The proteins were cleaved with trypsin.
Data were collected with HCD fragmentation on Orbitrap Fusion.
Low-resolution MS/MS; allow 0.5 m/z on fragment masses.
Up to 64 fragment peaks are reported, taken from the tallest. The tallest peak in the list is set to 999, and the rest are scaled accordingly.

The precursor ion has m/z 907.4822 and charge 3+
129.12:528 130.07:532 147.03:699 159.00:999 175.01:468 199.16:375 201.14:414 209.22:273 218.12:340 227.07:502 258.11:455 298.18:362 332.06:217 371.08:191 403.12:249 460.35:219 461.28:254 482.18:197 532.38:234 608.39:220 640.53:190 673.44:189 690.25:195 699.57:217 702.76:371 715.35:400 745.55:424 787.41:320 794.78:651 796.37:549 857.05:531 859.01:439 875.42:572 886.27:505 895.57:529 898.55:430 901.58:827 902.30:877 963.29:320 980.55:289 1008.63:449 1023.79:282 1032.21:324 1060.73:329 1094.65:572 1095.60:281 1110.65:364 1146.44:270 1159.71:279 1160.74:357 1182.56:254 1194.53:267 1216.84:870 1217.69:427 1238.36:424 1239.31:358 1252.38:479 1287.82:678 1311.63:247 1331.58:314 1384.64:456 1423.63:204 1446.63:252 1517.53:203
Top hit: RIVQSPDVIPADSEAGRAALAAGGEAAK (90%)
PTMs: none
Molecular formula: C115H194N36O40
Theoretical neutral mass: 2719.4253 Da
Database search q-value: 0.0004
Precursor neutral mass: 2719.425 Da
Marked peaks:
ion	m/z
y1	147.03
y2	218.12
y6	532.38
y9	787.41
y16^2	715.35
y19^2	857.05
y21^2	963.29
b7	796.37
b8	895.57
b9	1008.63
b13^2	690.25
b25^2	1216.84
b26^2	1252.38
b27^2	1287.82
b27^3	859.01
b11-17	1159.71
a9	980.55
a1 or y1-18	129.12
prec-18^3	901.58